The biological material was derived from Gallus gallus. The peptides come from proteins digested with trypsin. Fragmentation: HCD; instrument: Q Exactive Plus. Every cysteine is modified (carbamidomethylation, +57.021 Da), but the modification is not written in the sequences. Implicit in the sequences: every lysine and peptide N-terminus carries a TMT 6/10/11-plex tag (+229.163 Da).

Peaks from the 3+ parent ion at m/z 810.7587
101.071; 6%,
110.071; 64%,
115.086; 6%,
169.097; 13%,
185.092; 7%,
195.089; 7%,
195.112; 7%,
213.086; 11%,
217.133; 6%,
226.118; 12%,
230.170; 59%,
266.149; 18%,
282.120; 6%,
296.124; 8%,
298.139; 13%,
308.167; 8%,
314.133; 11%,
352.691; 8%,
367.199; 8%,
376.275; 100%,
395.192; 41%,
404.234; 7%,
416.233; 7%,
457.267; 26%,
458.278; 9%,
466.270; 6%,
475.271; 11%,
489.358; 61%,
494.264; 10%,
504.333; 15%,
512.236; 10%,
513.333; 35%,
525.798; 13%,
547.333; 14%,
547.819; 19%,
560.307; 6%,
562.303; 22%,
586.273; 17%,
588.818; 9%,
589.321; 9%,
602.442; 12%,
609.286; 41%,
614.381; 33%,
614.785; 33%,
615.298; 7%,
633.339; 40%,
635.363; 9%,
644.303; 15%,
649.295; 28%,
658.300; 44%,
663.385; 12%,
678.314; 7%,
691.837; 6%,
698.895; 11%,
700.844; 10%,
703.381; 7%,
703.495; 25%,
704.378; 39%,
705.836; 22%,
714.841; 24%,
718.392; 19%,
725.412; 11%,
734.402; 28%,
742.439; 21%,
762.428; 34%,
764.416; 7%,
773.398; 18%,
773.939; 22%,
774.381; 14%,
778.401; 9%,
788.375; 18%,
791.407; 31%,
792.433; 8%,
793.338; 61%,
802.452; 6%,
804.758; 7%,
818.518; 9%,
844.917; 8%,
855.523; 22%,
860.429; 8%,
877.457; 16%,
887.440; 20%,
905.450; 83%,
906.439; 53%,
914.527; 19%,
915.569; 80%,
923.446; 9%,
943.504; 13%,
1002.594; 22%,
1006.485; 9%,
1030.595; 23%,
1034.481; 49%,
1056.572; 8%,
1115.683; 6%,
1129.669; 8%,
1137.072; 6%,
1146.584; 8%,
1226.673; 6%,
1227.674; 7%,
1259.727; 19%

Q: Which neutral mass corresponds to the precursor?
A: 2429.254 Da, which is the difference m/z − 1.00728 multiplied by 3.

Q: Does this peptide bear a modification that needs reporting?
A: No modifications to list.

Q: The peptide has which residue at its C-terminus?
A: The residue is lysine (K).

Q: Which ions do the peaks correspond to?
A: y1 +K at 376.275; y2 +H at 513.333; y3 +T at 614.381; y4 +Q at 742.439; y5 +L at 855.523; y6 +F at 1002.594; y7 +L at 1115.683; y9 +GS at 1259.727; y10^2 +H at 698.895; b2 +GE at 416.233; b4 +MM at 678.314; b5 +D at 793.338; b7 +LQ at 1034.481; b8^2 +H at 586.273; b9^2 +G at 614.785; b10^2 +S at 658.300; b11^2 +L at 714.841; b12^2 +F at 788.375; b13^2 +L at 844.917; y4-17 at 725.412; b10-18^2 at 649.295; b11-18^2 at 705.836; a7 at 1006.485; precursor-18^3 at 804.758; internal HGS at 282.120; imm. Q at 101.071; imm. H at 110.071; whole tag at 230.170

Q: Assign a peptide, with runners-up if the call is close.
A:
- GEMMDLQHGSLFLQTHK, 0.99

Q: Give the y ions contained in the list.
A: y1, y2, y3, y4, y5, y6, y7, y9 and y10.